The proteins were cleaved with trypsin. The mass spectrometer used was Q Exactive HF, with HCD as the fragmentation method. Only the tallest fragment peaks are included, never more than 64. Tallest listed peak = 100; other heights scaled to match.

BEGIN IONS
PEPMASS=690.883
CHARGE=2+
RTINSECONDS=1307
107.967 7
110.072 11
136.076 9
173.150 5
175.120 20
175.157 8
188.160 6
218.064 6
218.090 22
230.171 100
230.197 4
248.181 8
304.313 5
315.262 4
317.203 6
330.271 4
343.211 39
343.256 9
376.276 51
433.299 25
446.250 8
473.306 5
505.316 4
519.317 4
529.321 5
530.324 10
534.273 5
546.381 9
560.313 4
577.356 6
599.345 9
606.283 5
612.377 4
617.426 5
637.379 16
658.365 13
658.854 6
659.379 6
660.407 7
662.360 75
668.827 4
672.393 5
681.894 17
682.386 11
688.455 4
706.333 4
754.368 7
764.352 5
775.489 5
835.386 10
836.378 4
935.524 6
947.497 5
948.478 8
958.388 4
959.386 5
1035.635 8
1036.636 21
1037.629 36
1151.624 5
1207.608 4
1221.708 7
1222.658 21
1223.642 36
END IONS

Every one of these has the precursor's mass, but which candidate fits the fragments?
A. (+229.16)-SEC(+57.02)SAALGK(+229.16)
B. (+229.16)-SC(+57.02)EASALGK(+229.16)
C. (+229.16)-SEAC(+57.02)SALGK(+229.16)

Select A ((+229.16)-SEC(+57.02)SAALGK(+229.16)). Matched fragment ions of the b and y series: 13 for A, 10 for B and 10 for C.

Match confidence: 0.99
Peak labels: 230.171 cleaved tag, 317.203 b1, 376.276 y1, 433.299 y2, 446.250 b2, 546.381 y3, 606.283 b3, 617.426 y4, 681.894 parent-18^2, 688.455 y5, 764.352 b5, 775.489 y6, 835.386 b6, 935.524 y7, 948.478 b7